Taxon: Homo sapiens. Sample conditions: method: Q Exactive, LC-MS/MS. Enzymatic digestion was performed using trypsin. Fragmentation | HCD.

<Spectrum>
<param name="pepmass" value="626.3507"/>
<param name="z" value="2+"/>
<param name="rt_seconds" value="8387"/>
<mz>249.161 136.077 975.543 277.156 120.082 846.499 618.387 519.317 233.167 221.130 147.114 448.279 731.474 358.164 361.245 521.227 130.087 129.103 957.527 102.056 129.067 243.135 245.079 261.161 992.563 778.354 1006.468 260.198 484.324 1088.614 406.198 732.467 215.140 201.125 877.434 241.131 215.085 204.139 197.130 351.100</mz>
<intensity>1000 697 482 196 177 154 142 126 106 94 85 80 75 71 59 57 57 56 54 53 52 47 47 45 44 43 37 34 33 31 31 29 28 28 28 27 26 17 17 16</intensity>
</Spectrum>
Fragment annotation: 249.161 -> a2+, 136.077 -> Imm-Y, 975.543 -> y9+, 277.156 -> b2+, 846.499 -> y8+, 618.387 -> y6+, 519.317 -> y5+, 147.114 -> y1+, 448.279 -> y4+, 731.474 -> y7+, 358.164 -> int IQ[+0.9840]D, 361.245 -> y3+, 521.227 -> b4+, 130.087 -> y1-NH3+, 129.103 -> y1-H2O+, 957.527 -> y9-H2O+, 243.135 -> int IQ[+0.9840], 245.079 -> int Q[+0.9840]D, 260.198 -> y2+, 406.198 -> b3+, 215.140 -> int TL, 197.130 -> int TL-H2O
Top candidate: YIQ[+0.9840]DIVASTLK
Posterior probability: 99%
Elemental formula: C57H94N12O19
Calculated monoisotopic mass: 1250.6758 Da
Mass error: +8.8 ppm
Protein: Aldehyde oxidase (AOX1, Q06278)
Protein positions: 780-790
Observed mass: 1250.687 Da